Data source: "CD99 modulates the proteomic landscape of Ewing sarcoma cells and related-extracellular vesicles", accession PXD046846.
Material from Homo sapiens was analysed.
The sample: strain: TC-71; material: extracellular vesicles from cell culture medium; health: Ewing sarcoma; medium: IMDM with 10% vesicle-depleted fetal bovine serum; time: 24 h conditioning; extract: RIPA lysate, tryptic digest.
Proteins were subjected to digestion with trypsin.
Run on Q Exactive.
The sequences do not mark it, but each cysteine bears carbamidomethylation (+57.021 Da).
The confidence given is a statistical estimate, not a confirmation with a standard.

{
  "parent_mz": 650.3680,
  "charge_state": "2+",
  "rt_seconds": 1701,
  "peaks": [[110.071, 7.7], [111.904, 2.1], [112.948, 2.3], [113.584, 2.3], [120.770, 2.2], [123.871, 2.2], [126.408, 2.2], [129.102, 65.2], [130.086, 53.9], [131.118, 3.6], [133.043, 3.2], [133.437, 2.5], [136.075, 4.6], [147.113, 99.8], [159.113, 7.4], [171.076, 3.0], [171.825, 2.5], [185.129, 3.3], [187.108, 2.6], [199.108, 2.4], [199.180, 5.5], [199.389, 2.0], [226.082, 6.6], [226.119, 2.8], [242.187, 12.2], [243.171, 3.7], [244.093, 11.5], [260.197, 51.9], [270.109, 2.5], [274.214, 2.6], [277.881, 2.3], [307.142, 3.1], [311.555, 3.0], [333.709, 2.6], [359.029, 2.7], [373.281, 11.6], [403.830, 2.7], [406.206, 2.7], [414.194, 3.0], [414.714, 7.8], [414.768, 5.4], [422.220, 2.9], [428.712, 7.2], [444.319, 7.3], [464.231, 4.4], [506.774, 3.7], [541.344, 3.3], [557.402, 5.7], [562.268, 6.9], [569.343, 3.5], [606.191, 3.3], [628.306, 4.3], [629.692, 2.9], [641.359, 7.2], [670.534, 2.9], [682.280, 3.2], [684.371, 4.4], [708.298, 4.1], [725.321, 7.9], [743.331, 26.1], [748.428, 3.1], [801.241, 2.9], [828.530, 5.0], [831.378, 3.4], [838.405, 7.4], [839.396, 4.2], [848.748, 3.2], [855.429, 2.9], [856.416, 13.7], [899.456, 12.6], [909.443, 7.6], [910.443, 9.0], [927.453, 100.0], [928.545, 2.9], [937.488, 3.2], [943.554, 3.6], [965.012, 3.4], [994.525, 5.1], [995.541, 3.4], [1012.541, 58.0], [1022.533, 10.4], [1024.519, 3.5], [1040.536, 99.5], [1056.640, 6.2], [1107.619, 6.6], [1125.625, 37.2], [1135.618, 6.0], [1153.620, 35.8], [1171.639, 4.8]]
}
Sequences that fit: {"ENLDRDIALLK": "very high, 99%"}
Calculated mass: 1298.7194 Da | Error: +1.6 ppm | Share of listed intensity explained: 80% | Bond coverage: 9 of 10 | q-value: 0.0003
Peaks accounted for:
| m/z | ion |
|---|---|
| 927.453 | b(8) |
| 147.113 | y(1) |
| 1040.536 | b(9) |
| 129.102 | y(1)-H2O |
| 1012.541 | a(9) |
| 130.086 | y(1)-NH3 |
| 260.197 | y(2) |
| 1125.625 | a(10) |
| 1153.620 | b(10) |
| 743.331 | b(6) |
| 856.416 | b(7) |
| 899.456 | a(8) |
| 242.187 | y(2)-H2O |
| 373.281 | y(3) |
| 244.093 | b(2) |
| 1022.533 | b(9)-H2O |
| 725.321 | b(6)-H2O |
| 909.443 | b(8)-H2O |
| 838.405 | b(7)-H2O |
| 444.319 | y(4) |
| 641.359 | parent-H2O++ |
| 428.712 | b(7)++ |
| 226.082 | b(2)-H2O |
| 1056.640 | y(9) |
| 1135.618 | b(10)-H2O |
| 557.402 | y(5) |
| 414.768 | y(7)++ |
| 828.530 | y(7) |
| 464.231 | b(8)++ |
| 628.306 | b(5) |
| 839.396 | b(7)-NH3 |
| 243.171 | y(2)-NH3 |
| 943.554 | y(8) |
| 185.129 | int IA |